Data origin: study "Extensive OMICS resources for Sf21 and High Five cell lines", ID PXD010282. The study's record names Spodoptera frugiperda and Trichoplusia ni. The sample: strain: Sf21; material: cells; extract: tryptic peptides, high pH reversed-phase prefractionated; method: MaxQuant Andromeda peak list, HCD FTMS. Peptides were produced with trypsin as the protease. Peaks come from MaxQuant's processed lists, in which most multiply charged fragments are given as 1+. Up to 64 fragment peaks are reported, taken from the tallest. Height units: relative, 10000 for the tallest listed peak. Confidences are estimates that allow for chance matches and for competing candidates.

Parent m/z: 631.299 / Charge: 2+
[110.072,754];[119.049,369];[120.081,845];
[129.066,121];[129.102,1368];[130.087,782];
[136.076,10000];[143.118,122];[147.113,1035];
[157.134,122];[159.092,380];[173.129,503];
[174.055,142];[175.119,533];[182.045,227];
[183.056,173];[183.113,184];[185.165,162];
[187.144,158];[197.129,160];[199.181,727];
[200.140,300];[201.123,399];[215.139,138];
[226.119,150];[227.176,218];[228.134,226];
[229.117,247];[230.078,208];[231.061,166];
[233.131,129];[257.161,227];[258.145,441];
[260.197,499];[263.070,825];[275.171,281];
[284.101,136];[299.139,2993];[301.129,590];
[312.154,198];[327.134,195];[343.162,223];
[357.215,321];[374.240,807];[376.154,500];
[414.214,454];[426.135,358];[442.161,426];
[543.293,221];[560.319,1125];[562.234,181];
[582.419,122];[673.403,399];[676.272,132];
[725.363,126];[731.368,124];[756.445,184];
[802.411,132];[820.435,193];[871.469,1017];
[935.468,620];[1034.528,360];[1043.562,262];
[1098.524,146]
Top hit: YYDM(ox)IWNIK
Est. probability: 99%
Calculated monoisotopic mass: 1260.5849 Da
Intensity explained: 74%
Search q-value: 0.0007
Observed mass: 1260.583 Da
Stretches of unproven order: none
Ions assigned: 129.10 (y1-18), 130.09 (y1-17), 136.08 (imm. Y), 147.11 (y1), 159.09 (imm. W), 200.14 (internal-NI-28), 228.13 (internal-NI), 260.20 (y2), 263.07 (internal-DM(ox)), 299.14 (a2), 301.13 (internal-WN), 327.13 (b2), 357.22 (y3-17), 374.24 (y3), 376.15 (internal-DM(ox)I), 414.21 (internal-IWN), 426.14 (internal-YDM(ox)), 442.16 (b3), 543.29 (y4-17), 560.32 (y4), 562.23 (internal-DM(ox)IW), 673.40 (y5), 756.45 (y6-64), 820.44 (y6), 871.47 (y7-64), 935.47 (y7), 1034.53 (y8-64), 1098.52 (y8)